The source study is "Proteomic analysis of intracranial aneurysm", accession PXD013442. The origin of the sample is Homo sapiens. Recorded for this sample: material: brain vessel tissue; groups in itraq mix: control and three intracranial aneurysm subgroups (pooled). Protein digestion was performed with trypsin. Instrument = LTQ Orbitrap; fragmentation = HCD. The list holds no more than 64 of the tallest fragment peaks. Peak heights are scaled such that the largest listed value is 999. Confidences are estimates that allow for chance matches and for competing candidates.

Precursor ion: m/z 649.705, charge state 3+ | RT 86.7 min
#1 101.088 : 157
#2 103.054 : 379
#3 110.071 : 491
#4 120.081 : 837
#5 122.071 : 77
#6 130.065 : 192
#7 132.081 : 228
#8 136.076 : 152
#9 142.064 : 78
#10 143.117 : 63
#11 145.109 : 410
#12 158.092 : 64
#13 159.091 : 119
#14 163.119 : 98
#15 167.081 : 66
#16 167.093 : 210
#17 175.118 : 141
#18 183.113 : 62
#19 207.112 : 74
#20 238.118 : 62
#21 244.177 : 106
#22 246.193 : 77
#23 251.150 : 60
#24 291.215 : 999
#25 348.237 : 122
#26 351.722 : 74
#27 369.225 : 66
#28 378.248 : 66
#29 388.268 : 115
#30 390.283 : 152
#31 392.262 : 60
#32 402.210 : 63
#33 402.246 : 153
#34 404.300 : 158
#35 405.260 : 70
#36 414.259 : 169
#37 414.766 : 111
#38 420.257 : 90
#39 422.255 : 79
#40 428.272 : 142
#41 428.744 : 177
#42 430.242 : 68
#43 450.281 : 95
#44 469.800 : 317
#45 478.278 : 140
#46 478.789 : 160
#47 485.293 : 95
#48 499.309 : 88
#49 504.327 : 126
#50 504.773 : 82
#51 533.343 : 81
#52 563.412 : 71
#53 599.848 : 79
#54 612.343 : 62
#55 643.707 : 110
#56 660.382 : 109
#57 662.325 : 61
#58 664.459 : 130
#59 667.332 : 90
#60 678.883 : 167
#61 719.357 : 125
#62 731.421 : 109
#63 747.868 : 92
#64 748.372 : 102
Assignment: [+144.1021]-VSFLSALEEYTK[+144.1021]K[+144.1021] (0.99)
Modified residues: an iTRAQ 4-plex tag on the N-terminus, an iTRAQ 4-plex tag on K12 and an iTRAQ 4-plex tag on K13
Chemical formula: C82[13C]9H147N18[15N]3O25
Intensity explained: 39%
Backbone bonds with an ion: 8 of 12
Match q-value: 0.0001
Order not fixed by the main ion series: S2-F3, S5-A6, L7-E8, E9-Y10
What each peak is: imm. F at 120.081 | imm. Y at 136.076 | intact tag at 145.109 | b1 at 244.177 | y1 at 291.215 | y4-H2O(2+) at 405.260 | a3 at 450.281 | b3 at 478.278 | y5(2+) at 478.789 | y2 at 563.412 | y7(2+) at 599.848 | prec-H2O(3+) at 643.707 | b5-H2O at 660.382 | y3 at 664.459 | y9(2+) at 678.883 | b6-H2O at 731.421